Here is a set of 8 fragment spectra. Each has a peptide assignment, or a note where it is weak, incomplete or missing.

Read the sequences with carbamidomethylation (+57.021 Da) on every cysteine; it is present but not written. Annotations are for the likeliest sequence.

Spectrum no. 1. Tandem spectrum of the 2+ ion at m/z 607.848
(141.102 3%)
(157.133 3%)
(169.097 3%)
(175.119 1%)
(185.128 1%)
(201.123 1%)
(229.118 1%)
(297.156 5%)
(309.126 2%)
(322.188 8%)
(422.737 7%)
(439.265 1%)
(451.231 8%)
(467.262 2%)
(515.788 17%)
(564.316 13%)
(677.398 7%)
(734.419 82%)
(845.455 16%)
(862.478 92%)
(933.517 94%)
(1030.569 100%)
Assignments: 175.12 = y1 +R, 322.19 = y2 +F, 451.23 = y3 +E, 564.32 = y4 +I, 677.40 = y5 +L, 734.42 = y6 +G, 862.48 = y7 +Q, 933.52 = y8 +A, 467.26 = y8 2+, 1030.57 = y9 +P, 515.79 = y9 2+, 185.13 = b2 +AL, 845.46 = y7-NH3, 422.74 = y7-H2O 2+, 157.13 = a2, 141.10 = int. PA-CO, 169.10 = int. PA, 297.16 = int. PAQ
Rank 1: ALPAQGLIEFR
Confidence: high

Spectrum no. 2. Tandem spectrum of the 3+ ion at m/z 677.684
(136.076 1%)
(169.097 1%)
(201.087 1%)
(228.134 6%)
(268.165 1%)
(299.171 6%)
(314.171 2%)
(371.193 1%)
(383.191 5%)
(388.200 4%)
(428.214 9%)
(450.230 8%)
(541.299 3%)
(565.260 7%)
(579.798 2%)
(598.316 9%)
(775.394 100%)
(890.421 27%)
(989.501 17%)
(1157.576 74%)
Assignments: 450.23 = y4, 565.26 = y5 +D, 775.39 = y7 +PL, 388.20 = y7 2+, 890.42 = y8 +D, 1157.58 = y11 +PAV, 228.13 = b2 +(+43.01)-AI, 299.17 = b3 +A, 428.21 = b4 +E, 541.30 = b5 +L, 598.32 = b6 +G, 169.10 = int. PA, 201.09 = int. AE, 268.17 = int. PAV, 314.17 = int. IAE, 371.19 = int. AELG, 383.19 = int. PAVD, 136.08 = imm Y
Rank 1: (+43.01)-AIAELGIYPAVDPLDSTSR
Confidence: fairly high

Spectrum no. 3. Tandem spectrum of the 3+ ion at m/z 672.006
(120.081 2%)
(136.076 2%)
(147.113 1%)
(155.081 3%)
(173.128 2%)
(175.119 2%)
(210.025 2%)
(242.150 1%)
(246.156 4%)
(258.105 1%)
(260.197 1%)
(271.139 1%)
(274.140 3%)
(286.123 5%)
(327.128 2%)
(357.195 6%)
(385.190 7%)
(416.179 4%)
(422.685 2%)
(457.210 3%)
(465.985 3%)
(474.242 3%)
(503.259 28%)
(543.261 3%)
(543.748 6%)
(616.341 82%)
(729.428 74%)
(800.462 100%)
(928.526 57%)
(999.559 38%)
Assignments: 175.12 = y1 +R, 246.16 = y2 +A, 503.26 = y4 +QQ(+0.98), 616.34 = y5 +L, 729.43 = y6 +I, 800.46 = y7 +A, 928.53 = y8 +Q, 999.56 = y9 +A, 155.08 = b2 +GP, 286.12 = b3 +M, 385.19 = b4 +V, 543.26 = b6 +SA, 357.20 = a4, 242.15 = int. LQ, 271.14 = int. AQA, 416.18 = int. SAQE
Rank 1: GPMVSAQESQAQAILQQ(+0.98)AR
Confidence: low
Other candidates: GPMVSAQESQAQAILQ(+0.98)QAR [low]
The peaks do not settle the modification site.

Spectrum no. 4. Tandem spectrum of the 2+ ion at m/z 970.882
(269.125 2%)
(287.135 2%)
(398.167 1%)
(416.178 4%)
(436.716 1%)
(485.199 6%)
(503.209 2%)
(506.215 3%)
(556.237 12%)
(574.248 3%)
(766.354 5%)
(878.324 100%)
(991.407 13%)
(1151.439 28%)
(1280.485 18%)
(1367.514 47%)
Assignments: 506.22 = y4, 878.32 = y7 +PCD, 991.41 = y8 +L, 1151.44 = y9 +C, 1280.49 = y10 +E, 1367.51 = y11 +S, 287.14 = b3 +(+43.01)-ATA, 416.18 = b4 +E, 503.21 = b5 +S, 574.25 = b6 +A, 269.13 = b3-H2O, 398.17 = b4-H2O, 485.20 = b5-H2O, 556.24 = b6-H2O
Rank 1: (+43.01)-ATAESASECLPCDCNGR
Confidence: medium

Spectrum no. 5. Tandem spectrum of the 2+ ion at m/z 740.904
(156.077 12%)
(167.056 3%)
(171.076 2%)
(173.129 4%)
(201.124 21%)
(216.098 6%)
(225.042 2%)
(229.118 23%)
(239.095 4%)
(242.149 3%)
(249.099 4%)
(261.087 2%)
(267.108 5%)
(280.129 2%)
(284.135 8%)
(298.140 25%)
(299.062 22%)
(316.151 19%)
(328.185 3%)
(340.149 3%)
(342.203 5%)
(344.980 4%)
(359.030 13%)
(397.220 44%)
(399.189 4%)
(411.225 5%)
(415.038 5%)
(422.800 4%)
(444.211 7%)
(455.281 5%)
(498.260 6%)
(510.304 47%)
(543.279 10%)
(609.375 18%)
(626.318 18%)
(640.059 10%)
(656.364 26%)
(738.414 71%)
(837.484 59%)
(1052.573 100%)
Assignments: 156.08 = y1 +H, 284.14 = y2 +Q, 397.22 = y3 +L, 510.30 = y4 +I, 609.38 = y5 +V, 738.41 = y6 +E, 837.48 = y7 +V, 1052.57 = y9 +SQ, 229.12 = b2 +VE, 316.15 = b3 +S, 267.11 = y2-NH3, 298.14 = b3-H2O, 411.23 = b4-H2O, 498.26 = b5-H2O, 626.32 = b6-H2O, 201.12 = a2, 216.10 = int. SQ, 242.15 = int. LQ, 328.19 = int. VEV, 342.20 = int. EVI, 444.21 = int. SQVE
Rank 1: VESLSQVEVILQH
Confidence: high

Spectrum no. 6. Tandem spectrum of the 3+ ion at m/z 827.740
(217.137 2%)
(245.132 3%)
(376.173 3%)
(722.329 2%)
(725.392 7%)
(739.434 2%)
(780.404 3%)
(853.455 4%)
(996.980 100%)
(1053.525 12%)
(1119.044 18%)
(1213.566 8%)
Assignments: 722.33 = y6, 1213.57 = y11, 996.98 = y18 2+, 1053.53 = y19 2+ +L, 1119.04 = y20 2+ +M, 245.13 = b2 +ML, 376.17 = b3 +M, 217.14 = a2
Rank 1: MLMLPSVRPQDAGTYVCTATNR
Confidence: low

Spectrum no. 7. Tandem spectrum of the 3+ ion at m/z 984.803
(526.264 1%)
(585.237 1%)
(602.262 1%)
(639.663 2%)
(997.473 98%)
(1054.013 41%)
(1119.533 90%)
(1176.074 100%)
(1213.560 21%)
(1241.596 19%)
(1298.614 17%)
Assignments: 1213.56 = y11, 997.47 = y18 2+, 1054.01 = y19 2+ +L, 1119.53 = y20 2+ +M, 1176.07 = y21 2+ +L, 1241.60 = y22 2+ +M, 1298.61 = y23 2+ +N, 602.26 = b5, 585.24 = b5-NH3
Rank 1: LENNMLMLPSVRPQ(+0.98)DAGTYVCTATNR
Confidence: medium

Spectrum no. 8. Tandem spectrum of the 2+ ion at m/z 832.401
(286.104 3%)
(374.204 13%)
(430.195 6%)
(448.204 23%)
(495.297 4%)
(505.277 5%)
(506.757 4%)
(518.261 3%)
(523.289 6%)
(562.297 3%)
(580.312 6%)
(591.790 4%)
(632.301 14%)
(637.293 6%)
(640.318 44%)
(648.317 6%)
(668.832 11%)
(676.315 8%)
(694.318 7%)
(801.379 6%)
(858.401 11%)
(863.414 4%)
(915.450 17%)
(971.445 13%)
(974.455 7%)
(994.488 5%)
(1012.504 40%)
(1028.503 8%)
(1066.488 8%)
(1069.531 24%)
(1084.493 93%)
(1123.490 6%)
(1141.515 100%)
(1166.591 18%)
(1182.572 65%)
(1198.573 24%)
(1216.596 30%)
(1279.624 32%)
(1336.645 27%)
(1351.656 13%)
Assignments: 801.38 = y8, 858.40 = y9 +G, 971.45 = y10 +P(+15.99), 1084.49 = y11 +P(+15.99), 1141.52 = y12 +G, 1351.66 = y14 +PI, 523.29 = b6, 580.31 = b7 +G, 1066.49 = y11-H2O, 1123.49 = y12-H2O, 505.28 = b6-H2O, 562.30 = b7-H2O, 495.30 = a6, 286.10 = int. P(+15.99)GD
Rank 1: GPTGPIGP(+15.99)P(+15.99)GP(+15.99)AGQP(+15.99)GDK
Confidence: low

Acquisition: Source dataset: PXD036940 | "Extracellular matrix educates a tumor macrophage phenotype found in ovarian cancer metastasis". The sample analysed here came from Homo sapiens. The proteins had been digested by trypsin. Source instrument: Q Exactive.